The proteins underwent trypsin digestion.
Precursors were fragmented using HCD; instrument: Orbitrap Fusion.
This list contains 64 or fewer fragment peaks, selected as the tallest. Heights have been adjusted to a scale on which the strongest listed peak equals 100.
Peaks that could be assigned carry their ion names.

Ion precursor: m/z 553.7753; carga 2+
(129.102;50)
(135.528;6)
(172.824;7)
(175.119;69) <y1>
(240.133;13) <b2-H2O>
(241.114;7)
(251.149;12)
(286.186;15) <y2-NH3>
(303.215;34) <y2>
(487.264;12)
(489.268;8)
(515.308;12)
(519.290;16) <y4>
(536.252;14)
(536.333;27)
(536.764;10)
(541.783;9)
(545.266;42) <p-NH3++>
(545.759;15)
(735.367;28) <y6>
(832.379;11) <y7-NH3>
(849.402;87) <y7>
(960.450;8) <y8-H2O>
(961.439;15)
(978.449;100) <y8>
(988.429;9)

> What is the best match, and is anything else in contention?
KENSESEKR - near certain

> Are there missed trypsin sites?
2 skipped, after K1 and K8.